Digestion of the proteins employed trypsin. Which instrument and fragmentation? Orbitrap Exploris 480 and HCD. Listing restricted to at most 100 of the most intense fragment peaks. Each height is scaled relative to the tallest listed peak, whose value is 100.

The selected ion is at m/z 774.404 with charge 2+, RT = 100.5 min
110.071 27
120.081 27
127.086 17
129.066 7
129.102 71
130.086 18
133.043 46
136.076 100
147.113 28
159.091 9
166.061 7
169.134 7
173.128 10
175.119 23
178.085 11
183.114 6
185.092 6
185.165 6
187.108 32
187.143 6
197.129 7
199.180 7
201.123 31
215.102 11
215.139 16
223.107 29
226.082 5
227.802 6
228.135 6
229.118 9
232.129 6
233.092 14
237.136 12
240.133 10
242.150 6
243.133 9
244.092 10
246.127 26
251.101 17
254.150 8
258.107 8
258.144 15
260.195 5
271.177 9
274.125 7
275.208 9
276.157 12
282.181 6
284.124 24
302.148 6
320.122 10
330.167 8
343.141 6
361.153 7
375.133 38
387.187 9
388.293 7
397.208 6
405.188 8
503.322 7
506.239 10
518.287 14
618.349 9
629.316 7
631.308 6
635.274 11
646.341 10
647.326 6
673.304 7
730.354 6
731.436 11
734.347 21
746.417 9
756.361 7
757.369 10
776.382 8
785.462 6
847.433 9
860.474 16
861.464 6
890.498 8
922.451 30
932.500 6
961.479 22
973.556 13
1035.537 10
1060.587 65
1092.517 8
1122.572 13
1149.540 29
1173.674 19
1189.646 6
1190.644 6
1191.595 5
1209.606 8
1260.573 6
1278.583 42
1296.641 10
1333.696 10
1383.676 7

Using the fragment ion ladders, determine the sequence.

The precursor is at m/z 774.404, its charge is 2+, and its neutral mass is 1546.793 Da.

y-ion ladder, read starting at the C-terminus, from H2O plus a proton (19.018):
y1 147.113: +128.095 = K
y2 275.208: +128.095 = K
y3 388.293: +113.085 = L/I
y4 503.322: +115.029 = D
y5 618.349: +115.027 = D
y6 731.436: +113.087 = L/I
y7 860.474: +129.038 = E
y8 973.556: +113.082 = L/I
y9 1060.587: +87.031 = S
y10 1173.674: +113.087 = L/I
y11 1333.696: +160.022 = C(+57.02)
MH+ - last y ion: 214.10 = a gap (could be D + V, in either order)

b-ion series, N-terminus onward, starting at 1.007 (a proton):
b2 215.102: +214.095 = a gap (could be D + V, in either order)
b3 375.133: +160.031 = C(+57.02)

From these steps alone: <214.095>C[Carbamidomethyl]LSLELDDLKK. Leu and Ile weigh the same, so both are written L.

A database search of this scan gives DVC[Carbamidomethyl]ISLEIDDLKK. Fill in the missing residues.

214.095 Da is DV, whose residues add up to 214.095.
Whole peptide: calculated 1546.791 Da, measured 1546.793.

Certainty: near certain, 99%
Interpreted peaks: 129.102 is y1-H2O, 1060.587 is y9, 133.043 is immonium C(cam), 375.133 is b3, 187.108 is a2, 147.113 is y1, 1173.674 is y10, 130.086 is y1-NH3, 860.474 is y7, 973.556 is y8, 215.102 is b2, 731.436 is y6, 1333.696 is y11, 618.349 is y5, 275.208 is y2, 330.167 is int SLE, 1383.676 is b12-H2O, 503.322 is y4, 388.293 is y3, 361.153 is int C[Carbamidomethyl]IS, 343.141 is int C[Carbamidomethyl]IS-H2O